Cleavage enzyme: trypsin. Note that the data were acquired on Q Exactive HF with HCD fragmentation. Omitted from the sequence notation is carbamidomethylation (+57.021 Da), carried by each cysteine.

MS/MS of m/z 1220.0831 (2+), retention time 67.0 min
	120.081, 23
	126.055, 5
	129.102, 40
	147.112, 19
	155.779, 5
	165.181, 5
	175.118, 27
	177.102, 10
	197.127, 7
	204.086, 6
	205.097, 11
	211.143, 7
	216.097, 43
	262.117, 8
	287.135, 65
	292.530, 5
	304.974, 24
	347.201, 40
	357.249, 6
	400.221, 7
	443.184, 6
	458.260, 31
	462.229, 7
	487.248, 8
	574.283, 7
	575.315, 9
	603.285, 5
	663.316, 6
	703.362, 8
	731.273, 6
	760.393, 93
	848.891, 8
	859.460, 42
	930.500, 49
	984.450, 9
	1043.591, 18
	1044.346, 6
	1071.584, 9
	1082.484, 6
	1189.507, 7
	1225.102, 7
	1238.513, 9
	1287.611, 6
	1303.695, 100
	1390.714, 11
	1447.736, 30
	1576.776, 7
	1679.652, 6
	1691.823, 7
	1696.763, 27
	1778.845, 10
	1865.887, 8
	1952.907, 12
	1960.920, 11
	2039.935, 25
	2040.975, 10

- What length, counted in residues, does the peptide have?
  Number of residues: 25.

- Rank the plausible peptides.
  - SQALSSSSDEGSPYLAVGGALDATR | high, 99%

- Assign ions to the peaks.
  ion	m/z
y1+	175.118
b2+	216.097
b3+	287.135
y3+	347.201
b4+	400.221
y4+	462.229
b5+	487.248
b6+	574.283
y5+	575.315
y7+	703.362
y8+	760.393
y9+	859.460
y10+	930.500
y11+	1043.591
y13+	1303.695
y14+	1390.714
y15+	1447.736
y16+	1576.776
y17+	1691.823
y18+	1778.845
y19+	1865.887
y20+	1952.907
b21-NH3+	1960.920
y21+	2039.935

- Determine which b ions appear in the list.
  b2, b3, b4, b5 and b6.

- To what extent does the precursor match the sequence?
  The theoretical value, m/z 1220.0853, yields a relative error of -1.8 ppm.

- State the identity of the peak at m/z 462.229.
  Peak m/z 462.229 -> y4+: the last 4 residues (DATR), charge 1+.